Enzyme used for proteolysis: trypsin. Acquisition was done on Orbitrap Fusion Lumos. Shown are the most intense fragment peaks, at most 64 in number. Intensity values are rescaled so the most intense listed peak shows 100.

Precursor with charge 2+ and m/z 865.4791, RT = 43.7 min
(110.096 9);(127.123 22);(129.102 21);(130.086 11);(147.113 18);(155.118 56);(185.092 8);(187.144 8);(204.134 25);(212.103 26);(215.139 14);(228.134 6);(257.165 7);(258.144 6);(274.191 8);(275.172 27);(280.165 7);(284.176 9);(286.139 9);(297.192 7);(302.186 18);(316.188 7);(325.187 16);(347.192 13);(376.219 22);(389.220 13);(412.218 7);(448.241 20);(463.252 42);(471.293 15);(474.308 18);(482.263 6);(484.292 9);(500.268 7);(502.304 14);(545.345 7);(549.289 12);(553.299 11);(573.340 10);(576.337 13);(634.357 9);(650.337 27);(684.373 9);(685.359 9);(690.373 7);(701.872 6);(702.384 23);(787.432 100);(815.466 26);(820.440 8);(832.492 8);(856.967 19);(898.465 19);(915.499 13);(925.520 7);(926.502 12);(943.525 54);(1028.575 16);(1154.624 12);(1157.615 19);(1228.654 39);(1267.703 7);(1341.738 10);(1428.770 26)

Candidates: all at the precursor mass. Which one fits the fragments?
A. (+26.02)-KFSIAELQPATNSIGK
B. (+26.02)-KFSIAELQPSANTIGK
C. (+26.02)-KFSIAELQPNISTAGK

(C)
How many b and y ions match? 18 for A, 18 for B and 25 for C.

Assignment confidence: fairly confident
Interpreted peaks: {"y1": 147.11, "y2": 204.13, "y3": 275.17, "y4": 376.22, "y5": 463.25, "y6": 576.34, "y7": 690.37, "y8": 787.43, "y9": 915.50, "y10": 1028.58, "y11": 1157.62, "y12": 1228.65, "y13": 1341.74, "y14": 1428.77, "b1": 155.12, "b2": 302.19, "b3": 389.22, "b4": 502.30, "b5": 573.34, "b6": 702.38, "b7": 815.47, "b8": 943.53, "b10": 1154.62, "b11": 1267.70, "b11 2+": 634.36, "y1-H2O": 129.10, "y1-NH3": 130.09, "y3-NH3": 258.14, "y9-NH3": 898.47, "b2-H2O": 284.18, "b4-H2O": 484.29, "b6-H2O": 684.37, "b6-NH3": 685.36, "b8-H2O": 925.52, "b8-NH3": 926.50, "a1": 127.12, "a2": 274.19, "a4": 474.31, "a5": 545.35, "p-NH3 2+": 856.97, "int(PN)": 212.10, "int(NI)": 228.13, "int(PNI)": 325.19, "int(PNIS)": 412.22}